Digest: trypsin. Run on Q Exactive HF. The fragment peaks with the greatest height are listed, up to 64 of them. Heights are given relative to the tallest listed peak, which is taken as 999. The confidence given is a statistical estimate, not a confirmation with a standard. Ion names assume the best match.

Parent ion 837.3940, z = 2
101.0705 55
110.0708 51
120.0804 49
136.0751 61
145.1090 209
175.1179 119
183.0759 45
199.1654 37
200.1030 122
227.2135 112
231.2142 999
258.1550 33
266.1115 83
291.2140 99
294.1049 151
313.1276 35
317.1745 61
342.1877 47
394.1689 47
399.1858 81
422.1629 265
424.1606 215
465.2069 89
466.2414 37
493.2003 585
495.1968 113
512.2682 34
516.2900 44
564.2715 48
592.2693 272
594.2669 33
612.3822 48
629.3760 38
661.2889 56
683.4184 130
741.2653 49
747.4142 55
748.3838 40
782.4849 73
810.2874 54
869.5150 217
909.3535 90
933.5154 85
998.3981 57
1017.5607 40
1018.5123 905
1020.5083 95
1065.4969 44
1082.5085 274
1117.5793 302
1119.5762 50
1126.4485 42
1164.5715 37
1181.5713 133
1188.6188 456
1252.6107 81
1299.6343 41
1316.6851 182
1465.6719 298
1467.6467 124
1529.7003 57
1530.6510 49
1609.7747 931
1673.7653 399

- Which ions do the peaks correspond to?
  {"y1 +R": 175.1179, "y6": 747.4142, "y8 +SV": 933.5154, "y9 +C[+45.9877]": 1082.5085, "y10 +V": 1181.5713, "y11 +A": 1252.6107, "b1 +[+144.1021]-C[+45.9877]": 294.1049, "b2 +Q": 422.1629, "b3 +A": 493.2003, "b4 +V": 592.2693, "b5 +C[+45.9877]": 741.2653, "b8 +SVA": 998.3981, "b9 +Q": 1126.4485, "y2-CH4SO": 258.1550, "y5-CH4SO": 612.3822, "y6-CH4SO": 683.4184, "y7-CH4SO": 782.4849, "y8-CH4SO": 869.5150, "y9-CH4SO": 1018.5123, "y10-CH4SO": 1117.5793, "y11-CH4SO": 1188.6188, "b6-H2O": 810.2874, "b7-H2O": 909.3535, "a1": 266.1115, "a2": 394.1689, "a3": 465.2069, "a4": 564.2715, "prec": 1673.7653, "immonium Q": 101.0705, "tag ion": 145.1090}

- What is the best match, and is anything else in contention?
  [+144.1021]-C[+45.9877]QAVC[+45.9877]SVAQIIM[+15.9949]R (0.85); alternatively [+144.1021]-C[+45.9877]QAVC[+45.9877]SVSQIIMR (0.15)

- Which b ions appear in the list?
  b1, b2, b3, b4, b5, b8 and b9.